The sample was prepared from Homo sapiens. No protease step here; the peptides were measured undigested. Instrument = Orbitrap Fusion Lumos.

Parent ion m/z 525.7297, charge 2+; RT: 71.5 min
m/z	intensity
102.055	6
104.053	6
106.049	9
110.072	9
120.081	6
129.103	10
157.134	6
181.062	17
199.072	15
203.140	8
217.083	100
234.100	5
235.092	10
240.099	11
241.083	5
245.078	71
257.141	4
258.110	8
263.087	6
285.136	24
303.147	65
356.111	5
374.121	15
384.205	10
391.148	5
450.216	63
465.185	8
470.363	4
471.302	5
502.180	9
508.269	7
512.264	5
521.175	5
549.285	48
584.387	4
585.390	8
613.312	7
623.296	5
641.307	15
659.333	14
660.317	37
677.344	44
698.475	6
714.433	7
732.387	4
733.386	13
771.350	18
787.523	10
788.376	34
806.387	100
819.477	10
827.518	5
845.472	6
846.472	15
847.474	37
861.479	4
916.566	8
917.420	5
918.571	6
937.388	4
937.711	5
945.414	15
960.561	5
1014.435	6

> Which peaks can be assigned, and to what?
- 303.147: y(2)
- 450.216: y(3)
- 549.285: y(4)
- 677.344: y(5)
- 806.387: y(6)
- 245.078: b(2)
- 374.121: b(3)
- 502.180: b(4)
- 285.136: y(2)-H2O
- 660.317: y(5)-NH3
- 788.376: y(6)-H2O
- 917.420: y(7)-H2O
- 356.111: b(3)-H2O
- 217.083: a(2)
- 240.099: internal EQ-H2O
- 258.110: internal EQ
- 384.205: internal VFH
- 512.264: internal QVFH
- 102.055: imm. E
- 110.072: imm. H
- 120.081: imm. F

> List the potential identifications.
DEEQVFHF
Reliability: confident

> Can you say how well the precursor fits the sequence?
Error -0.5 ppm vs. calculated m/z 525.7300.

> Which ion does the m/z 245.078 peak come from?
m/z: 245.078 | Ion: b(2) | Description: the first 2 residues (DE), charge 1+

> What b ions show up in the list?
b2, b3 and b4.

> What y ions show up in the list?
y2, y3, y4, y5 and y6.